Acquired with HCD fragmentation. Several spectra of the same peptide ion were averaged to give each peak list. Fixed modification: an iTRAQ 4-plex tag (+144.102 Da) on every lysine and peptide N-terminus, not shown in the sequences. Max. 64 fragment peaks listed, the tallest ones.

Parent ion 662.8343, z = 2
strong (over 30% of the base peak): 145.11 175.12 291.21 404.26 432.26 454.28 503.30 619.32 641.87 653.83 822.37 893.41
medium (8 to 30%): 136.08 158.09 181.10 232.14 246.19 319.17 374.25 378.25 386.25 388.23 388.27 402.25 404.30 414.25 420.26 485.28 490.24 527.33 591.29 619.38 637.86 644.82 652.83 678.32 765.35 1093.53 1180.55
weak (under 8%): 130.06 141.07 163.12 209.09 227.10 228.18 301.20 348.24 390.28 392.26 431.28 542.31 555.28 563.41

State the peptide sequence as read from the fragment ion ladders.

The neutral mass calculated from the precursor m/z 662.8343 and charge 2+ is 1323.654 Da.

The y series goes from the C-terminus, and its starting value is water plus a proton (19.018):
y1 175.12: +156.10 = R
y3 490.24: +315.12 = tentatively E + W, order unknown
y4 591.29: +101.05 = T
y5 678.32: +87.03 = S
y6 765.35: +87.03 = S
y7 822.37: +57.02 = G
y8 893.41: +71.04 = A
y10 1093.53: +200.12 = tentatively L/I + S, or T + V, order unknown
Delta mass, final y ion to intact peptide (MH+): 231.13 = S with the terminal +144.10

In the b series, reading runs from the N-terminus and begins at a proton (1.007):
b1 232.14: +231.13 = S with the terminal +144.10
b2 319.17: +87.03 = S
b3 432.26: +113.09 = L/I
b4 503.30: +71.04 = A

So far the sequence reads SSLAGSST[gap 315.12]R, with masses in place of the unread parts. L is written for L/I.

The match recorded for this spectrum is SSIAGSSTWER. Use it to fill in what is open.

315.12 = WE (calculated 315.122)
Peptide mass: 1323.654 Da (calculated).

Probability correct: 99%
Annotation: whole tag (145.11), y1-NH3 (158.09), y1 (175.12), b1 (232.14), b2 (319.17), a3 (404.26), b3-H2O (414.25), b3 (432.26), b4-H2O (485.28), y3 (490.24), b4 (503.30), b5-H2O (542.31), y4 (591.29), precursor-H2O^2 (653.83), y5 (678.32), y6 (765.35), y7 (822.37), y8 (893.41), y10 (1093.53)